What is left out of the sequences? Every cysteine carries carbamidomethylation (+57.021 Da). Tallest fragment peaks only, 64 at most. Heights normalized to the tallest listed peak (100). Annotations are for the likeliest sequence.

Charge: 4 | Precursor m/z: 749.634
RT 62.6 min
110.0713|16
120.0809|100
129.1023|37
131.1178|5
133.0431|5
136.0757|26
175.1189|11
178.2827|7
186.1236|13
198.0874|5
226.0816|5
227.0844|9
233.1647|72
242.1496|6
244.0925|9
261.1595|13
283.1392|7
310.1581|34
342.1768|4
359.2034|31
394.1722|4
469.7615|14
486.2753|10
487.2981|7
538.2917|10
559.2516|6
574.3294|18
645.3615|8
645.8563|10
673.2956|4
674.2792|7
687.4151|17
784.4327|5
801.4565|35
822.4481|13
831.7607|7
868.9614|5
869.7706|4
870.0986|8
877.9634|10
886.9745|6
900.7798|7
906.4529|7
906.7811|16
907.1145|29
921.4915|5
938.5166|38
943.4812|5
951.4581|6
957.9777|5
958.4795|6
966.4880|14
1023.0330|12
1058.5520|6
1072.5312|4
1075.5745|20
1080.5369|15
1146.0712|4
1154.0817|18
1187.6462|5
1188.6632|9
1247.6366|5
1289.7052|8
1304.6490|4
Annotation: [(175.12, "y1"), (359.20, "y3"), (487.30, "y4"), (574.33, "y5"), (687.42, "y6"), (801.46, "y7"), (938.52, "y8"), (469.76, "y8++"), (1075.57, "y9"), (538.29, "y9++"), (1188.66, "y10"), (1289.71, "y11"), (645.36, "y11++"), (822.45, "y12++"), (966.49, "y14++"), (1023.03, "y15++"), (1080.54, "y16++"), (1154.08, "y17++"), (869.77, "y20+++"), (261.16, "b2"), (951.46, "b8"), (342.18, "y3-NH3"), (784.43, "y7-NH3"), (921.49, "y8-NH3"), (1058.55, "y9-NH3"), (877.96, "y13-NH3++"), (957.98, "y14-NH3++"), (233.16, "a2"), (186.12, "int. GK"), (242.15, "int. LQ"), (244.09, "int. QD"), (110.07, "imm H"), (120.08, "imm F"), (133.04, "imm C(cam)"), (870.10, "y20+++ isotope"), (958.48, "y14-NH3++ isotope")]
Candidates, best first:
#1 FLQDGKFDLCQK(bio)TLHHNLSKPSR (fairly high)
Formula: C132H207N39O37S2
Intensity explained: 68%
Cleavages seen: 17 of 22
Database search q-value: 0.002
Neutral mass: 2994.507 Da
Residues the ladder does not order: F1-L2, D4-K6, C10-Q11, P21-S22

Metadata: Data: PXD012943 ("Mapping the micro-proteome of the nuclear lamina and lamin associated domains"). The sample originates from Mus musculus. Nuclei isolated, lysed in urea, trypsin digested, biotinylated peptides enriched with anti-biotin antibody (BioSITe), C18 desalted; nanoLC-MS/MS on Orbitrap Fusion Lumos, 95 min gradient, HCD. Peptides were generated by digestion with trypsin. Fragmentation: HCD.